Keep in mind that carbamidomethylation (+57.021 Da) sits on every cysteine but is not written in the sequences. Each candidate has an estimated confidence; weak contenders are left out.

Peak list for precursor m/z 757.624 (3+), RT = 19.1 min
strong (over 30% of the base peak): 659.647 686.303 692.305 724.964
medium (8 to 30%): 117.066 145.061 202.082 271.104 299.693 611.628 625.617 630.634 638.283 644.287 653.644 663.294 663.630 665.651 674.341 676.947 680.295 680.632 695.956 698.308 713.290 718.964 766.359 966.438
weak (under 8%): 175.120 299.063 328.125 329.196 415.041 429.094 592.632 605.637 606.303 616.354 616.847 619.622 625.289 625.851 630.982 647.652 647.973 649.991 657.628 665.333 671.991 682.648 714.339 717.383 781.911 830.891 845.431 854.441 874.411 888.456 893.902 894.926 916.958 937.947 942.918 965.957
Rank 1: SGGS[Phospho]GSESDHTTRS[Phospho]S[Phospho]LRGPR [15%] / SGGS[Phospho]GSES[Phospho]DHTTRSS[Phospho]LRGPR [10%] / SGGS[Phospho]GSESDHTT[Phospho]RSS[Phospho]LRGPR [5%] / SGGS[Phospho]GSESDHT[Phospho]TRSS[Phospho]LRGPR [5%]
The site of the modification is ambiguous.
Observed mass: 2269.850 Da
Assignments, assuming the first:
- 175.120: y_1
- 329.196: y_3
- 299.693: y_5(2+)
- 145.061: b_2
- 202.082: b_3
- 665.333: y_11-98(2+)
- 766.359: y_13-98(2+)
- 830.891: y_14-98(2+)
- 271.104: b_4-98
- 328.125: b_5-98
- 117.066: a_2
- 724.964: precursor-98(3+)

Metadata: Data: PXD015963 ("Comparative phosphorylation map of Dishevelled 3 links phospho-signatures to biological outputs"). Biological source: Homo sapiens. For digestion, trypsin was used. Spectra were acquired by HCD fragmentation; the instrument was LTQ Orbitrap Elite.